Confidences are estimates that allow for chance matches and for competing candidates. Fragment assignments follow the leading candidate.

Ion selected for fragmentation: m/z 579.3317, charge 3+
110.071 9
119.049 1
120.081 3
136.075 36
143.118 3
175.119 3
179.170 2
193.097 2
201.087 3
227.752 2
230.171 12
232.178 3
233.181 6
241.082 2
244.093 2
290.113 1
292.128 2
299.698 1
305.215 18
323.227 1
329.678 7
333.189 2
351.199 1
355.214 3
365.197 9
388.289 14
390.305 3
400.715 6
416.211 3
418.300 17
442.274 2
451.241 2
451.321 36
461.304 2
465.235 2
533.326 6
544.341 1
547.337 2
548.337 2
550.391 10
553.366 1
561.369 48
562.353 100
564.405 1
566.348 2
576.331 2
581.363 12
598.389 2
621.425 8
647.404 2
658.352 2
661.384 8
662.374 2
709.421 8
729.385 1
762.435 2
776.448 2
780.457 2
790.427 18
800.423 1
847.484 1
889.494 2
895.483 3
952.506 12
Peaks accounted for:
- Imm-Y, 136.075
- y1, 451.321
- intact tag, 305.215
- b1, 418.300
- b6, 952.506
- b2, 581.363
- y2, 550.391
- b3, 709.421
- y3, 621.425
- b5, 895.483
- a1, 390.305
- b4, 780.457
- int ADG, 244.093
- int GYA, 292.128
- a2, 553.366
Possible sequences:
1. [TMTpro]-LYQADGYAVK[TMTpro] | almost certain
Modifications: a TMTpro tag on the N-terminus and a TMTpro tag on K10
Molecular formula: C68[13C]14H128N14[15N]4O22
Share of listed intensity explained: 35%
Bonds covered: 9 of 9
From protein: Clusterin-associated protein 1 (CLUAP1, Q96AJ1)
Observed mass: 1734.973 Da
Residues whose order the peaks leave open: none

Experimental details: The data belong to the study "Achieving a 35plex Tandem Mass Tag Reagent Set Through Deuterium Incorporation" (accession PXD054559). Species sampled: Homo sapiens. Conditions of this sample: material: cells. Digestion: trypsin. Fragmentation used: HCD.